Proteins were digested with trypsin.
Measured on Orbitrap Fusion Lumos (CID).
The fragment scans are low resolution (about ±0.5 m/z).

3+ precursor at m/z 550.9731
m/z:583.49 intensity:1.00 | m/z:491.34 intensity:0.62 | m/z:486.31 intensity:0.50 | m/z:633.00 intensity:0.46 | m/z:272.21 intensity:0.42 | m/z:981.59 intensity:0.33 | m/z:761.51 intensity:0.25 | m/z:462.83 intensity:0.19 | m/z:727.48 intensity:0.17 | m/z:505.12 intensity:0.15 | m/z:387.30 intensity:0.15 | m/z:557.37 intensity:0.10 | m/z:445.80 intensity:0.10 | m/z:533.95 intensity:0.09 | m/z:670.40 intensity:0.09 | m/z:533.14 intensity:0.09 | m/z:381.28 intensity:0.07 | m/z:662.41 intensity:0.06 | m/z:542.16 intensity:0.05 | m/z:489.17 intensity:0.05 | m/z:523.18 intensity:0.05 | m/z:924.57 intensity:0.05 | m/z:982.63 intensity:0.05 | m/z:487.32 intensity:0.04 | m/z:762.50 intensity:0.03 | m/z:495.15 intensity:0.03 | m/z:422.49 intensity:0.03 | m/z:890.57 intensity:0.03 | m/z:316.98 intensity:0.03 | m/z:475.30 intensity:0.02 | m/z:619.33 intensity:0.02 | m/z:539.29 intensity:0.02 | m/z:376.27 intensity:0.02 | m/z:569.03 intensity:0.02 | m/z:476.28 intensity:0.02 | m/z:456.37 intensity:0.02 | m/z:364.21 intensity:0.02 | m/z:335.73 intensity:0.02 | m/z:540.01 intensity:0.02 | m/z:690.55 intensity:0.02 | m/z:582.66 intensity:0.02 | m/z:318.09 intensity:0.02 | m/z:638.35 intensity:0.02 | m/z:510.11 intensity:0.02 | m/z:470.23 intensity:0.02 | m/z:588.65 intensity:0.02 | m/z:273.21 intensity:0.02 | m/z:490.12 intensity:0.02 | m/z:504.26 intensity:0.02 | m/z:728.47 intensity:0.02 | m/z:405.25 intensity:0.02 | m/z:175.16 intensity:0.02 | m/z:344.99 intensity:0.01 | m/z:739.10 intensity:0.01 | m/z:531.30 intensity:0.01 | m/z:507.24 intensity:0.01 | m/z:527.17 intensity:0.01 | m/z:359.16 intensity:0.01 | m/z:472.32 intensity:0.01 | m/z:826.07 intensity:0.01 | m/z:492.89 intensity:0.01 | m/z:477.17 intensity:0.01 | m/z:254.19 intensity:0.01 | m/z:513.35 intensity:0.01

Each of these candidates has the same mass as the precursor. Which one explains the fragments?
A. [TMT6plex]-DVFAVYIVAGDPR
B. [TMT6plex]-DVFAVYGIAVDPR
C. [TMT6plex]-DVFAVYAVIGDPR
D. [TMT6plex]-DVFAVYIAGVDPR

B, namely [TMT6plex]-DVFAVYGIAVDPR. b and y ions matched: 12 for A, 17 for B, 13 for C and 13 for D.

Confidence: 0.99
Peaks accounted for: y2 272.21, y3 387.30, y8^2 445.80, b6^2 462.83, y4 486.31, y4 13C 487.32, b7^2 491.34, y5 557.37, b9^2 583.49, b10^2 633.00, b4 662.41, y6 670.40, y7 727.48, y7 13C 728.47, b5 761.51, b5 13C 762.50, y8 890.57, b6 924.57, b7 981.59, b7 13C 982.63